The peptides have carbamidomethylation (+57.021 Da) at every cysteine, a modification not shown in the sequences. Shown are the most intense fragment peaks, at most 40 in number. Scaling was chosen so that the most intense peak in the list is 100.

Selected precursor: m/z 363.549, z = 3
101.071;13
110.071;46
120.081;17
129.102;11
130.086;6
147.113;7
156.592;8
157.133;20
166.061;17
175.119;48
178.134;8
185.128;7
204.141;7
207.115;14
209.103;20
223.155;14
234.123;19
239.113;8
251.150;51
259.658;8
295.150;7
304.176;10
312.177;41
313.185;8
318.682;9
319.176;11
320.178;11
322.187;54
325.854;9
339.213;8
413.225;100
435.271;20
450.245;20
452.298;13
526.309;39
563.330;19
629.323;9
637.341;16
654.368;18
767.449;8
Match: LHALQITHR
Est. probability: 99%
PTMs: none
Formula: C48H81N17O12
Theoretical neutral mass: 1087.6251 Da
Cleavages seen: 8 of 8
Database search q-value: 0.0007
Neutral mass: 1087.625 Da
Specificity: one end was not made by the enzyme
Fragment matches: imm(Q) = 101.071 | imm(H) = 110.071 | y2 2+ = 156.592 | int. AL-CO = 157.133 | y1 = 175.119 | int. AL = 185.128 | y3 2+ = 207.115 | int. HA = 209.103 | a2 = 223.155 | int. TH = 239.113 | b2 = 251.150 | y2-NH3 = 295.150 | b3-H2O = 304.176 | y2 = 312.177 | int. ALQ = 313.185 | y5-H2O 2+ = 318.682 | y5-NH3 2+ = 319.176 | b3 = 322.187 | y8 3+ = 325.854 | y3 = 413.225 | b4 = 435.271 | int. HALQ = 450.245 | y4 = 526.309 | b5 = 563.330 | y5-NH3 = 637.341 | y5 = 654.368 | y6 = 767.449

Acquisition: Conditions of this sample: run type: standard; material: synthetic tryptic peptide pool. Precursors were fragmented using HCD; instrument: Orbitrap Fusion ETD. The sample consists of synthetic peptides.